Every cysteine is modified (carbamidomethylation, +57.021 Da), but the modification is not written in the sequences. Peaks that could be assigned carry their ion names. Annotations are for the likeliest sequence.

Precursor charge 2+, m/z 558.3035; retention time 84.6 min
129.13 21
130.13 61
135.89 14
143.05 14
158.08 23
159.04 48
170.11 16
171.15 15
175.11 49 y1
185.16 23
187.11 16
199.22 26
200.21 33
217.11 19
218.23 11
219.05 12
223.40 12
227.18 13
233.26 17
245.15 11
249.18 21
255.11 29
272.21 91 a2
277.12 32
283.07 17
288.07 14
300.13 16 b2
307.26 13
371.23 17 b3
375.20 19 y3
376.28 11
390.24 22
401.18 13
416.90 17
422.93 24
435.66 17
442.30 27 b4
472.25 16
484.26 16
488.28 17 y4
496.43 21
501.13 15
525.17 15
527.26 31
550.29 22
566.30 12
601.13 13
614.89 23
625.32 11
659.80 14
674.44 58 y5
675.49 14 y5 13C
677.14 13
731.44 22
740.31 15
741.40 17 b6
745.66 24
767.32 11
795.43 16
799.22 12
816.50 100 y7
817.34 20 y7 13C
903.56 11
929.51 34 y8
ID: WLAAWLAER 99%
Mods: none
Molecular formula: C54H78N14O12
Intensity explained: 33%
Bonds covered: 7 of 8
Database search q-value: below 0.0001
Measured neutral mass: 1114.592 Da

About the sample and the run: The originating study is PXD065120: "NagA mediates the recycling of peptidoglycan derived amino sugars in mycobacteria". Sample: Mycolicibacterium smegmatis. Recorded for this sample: material: whole cells; medium: Middlebrook 7H9; time: mid-exponential phase (OD600 0.8); genotype: wild type. Enzyme: trypsin. Instrument of acquisition: Orbitrap Fusion. The fragment scans are low resolution (about ±0.5 m/z).